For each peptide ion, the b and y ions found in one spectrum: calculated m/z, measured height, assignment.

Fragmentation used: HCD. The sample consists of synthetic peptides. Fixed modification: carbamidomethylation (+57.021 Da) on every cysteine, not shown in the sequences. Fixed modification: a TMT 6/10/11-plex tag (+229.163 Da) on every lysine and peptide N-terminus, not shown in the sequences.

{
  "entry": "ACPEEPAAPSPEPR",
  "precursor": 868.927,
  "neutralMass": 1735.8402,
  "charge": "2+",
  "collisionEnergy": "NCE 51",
  "data": [[1050.521, 11, "y10+"], [984.466, 32, "b7+"], [921.479, 84, "y9+"], [913.429, 42, "b6+"], [824.426, 11, "y8+"], [816.376, 231, "b5+"], [753.389, 32, "y7+"], [687.333, 273, "b4+"], [682.352, 74, "y6+"], [585.299, 11, "y5+"], [558.291, 42, "b3+"], [498.267, 84, "y4+"], [461.238, 641, "b2+"], [301.207, 778, "b1+"], [272.172, 999, "y2+"], [175.119, 778, "y1+"]]
}

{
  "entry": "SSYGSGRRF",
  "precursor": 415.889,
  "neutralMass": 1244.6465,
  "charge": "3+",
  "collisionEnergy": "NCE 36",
  "data": [[929.459, 10, "y8+"], [842.427, 20, "y7+"], [768.373, 20, "b6+"], [711.351, 20, "b5+"], [679.363, 51, "y6+"], [624.319, 204, "b4+"], [567.298, 173, "b3+"], [465.233, 71, "y8++"], [462.740, 71, "b7++"], [421.717, 31, "y7++"], [404.234, 999, "b2+"], [340.185, 31, "y6++"], [322.187, 71, "y2+"], [317.202, 224, "b1+"], [311.675, 10, "y5++"], [268.159, 41, "y4++"], [166.086, 20, "y1+"]]
}

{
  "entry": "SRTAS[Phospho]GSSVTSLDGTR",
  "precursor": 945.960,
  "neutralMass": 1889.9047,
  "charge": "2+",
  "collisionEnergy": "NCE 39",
  "data": [[1079.533, 60, "y11+"], [848.447, 30, "y8+"], [749.379, 30, "y7+"], [648.331, 40, "y6+"], [645.388, 30, "b4+"], [574.351, 20, "b3+"], [561.299, 70, "y5+"], [473.303, 70, "b2+"], [448.215, 50, "y4+"], [333.188, 999, "y3+"], [317.202, 50, "b1+"], [276.167, 20, "y2+"], [175.119, 330, "y1+"]]
}

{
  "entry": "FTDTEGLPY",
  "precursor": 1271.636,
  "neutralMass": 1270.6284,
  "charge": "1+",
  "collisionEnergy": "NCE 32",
  "data": [[1090.562, 20, "b8+"], [993.509, 460, "b7+"], [880.425, 999, "b6+"], [823.404, 330, "b5+"], [694.361, 130, "b4+"], [593.313, 450, "b3+"], [478.286, 60, "b2+"], [377.239, 120, "b1+"], [279.134, 50, "y2+"]]
}

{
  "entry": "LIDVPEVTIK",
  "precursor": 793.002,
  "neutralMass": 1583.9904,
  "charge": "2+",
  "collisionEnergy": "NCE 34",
  "data": [[1242.751, 40, "y9+"], [1209.729, 10, "b9+"], [1129.667, 60, "y8+"], [1096.645, 20, "b8+"], [1014.640, 150, "y7+"], [995.597, 30, "b7+"], [915.571, 460, "y6+"], [896.529, 50, "b6+"], [818.518, 30, "y5+"], [767.486, 10, "b5+"], [689.476, 90, "y4+"], [670.434, 430, "b4+"], [590.407, 170, "y3+"], [571.365, 999, "b3+"], [489.360, 100, "y2+"], [458.289, 10, "y6++"], [456.338, 190, "b2+"], [376.276, 320, "y1+"], [343.254, 340, "b1+"]]
}